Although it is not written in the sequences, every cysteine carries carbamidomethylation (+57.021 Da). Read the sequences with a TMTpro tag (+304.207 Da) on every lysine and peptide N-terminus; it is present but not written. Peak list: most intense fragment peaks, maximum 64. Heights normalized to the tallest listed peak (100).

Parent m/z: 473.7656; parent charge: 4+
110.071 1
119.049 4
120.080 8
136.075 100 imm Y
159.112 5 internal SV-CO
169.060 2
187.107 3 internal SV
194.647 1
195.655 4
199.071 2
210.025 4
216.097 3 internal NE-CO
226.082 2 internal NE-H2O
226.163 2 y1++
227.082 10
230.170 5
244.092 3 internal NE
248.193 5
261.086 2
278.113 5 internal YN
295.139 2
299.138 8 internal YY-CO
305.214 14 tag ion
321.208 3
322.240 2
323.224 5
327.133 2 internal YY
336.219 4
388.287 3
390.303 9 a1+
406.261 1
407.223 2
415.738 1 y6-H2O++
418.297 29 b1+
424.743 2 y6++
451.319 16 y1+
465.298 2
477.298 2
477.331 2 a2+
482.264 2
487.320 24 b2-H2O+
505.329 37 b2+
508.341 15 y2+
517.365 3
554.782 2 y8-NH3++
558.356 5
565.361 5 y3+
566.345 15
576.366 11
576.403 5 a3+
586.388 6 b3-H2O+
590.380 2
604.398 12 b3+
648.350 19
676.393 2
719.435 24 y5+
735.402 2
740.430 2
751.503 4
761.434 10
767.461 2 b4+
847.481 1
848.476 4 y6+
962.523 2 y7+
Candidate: ISVYYNEAT[Dehydrated]GGK, probability 85%; ISVYYNE[Dehydrated]ATGGK, probability 5%
Too few site-determining ions to place the modification firmly.
Precursor mass error: -0.2 ppm | Backbone bonds with an ion: 10 of 11 | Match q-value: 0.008 | Source protein: Tubulin beta-5 chain (Tubb5, P69897) | Position in protein: 47-58 | Measured neutral mass: 1891.033 Da | Residues whose order the peaks leave open: A8-T9

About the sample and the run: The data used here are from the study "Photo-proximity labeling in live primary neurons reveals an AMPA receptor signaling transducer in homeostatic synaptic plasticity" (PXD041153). Sample origin: Rattus norvegicus. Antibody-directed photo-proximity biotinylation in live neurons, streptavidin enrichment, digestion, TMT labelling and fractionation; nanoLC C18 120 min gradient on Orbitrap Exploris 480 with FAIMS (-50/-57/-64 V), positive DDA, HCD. Experimental condition: material: primary neurons. Proteolytic enzyme: trypsin. The measurements were made on Orbitrap Exploris 480. Charge deconvolution was applied to those fragments whose charge was readable.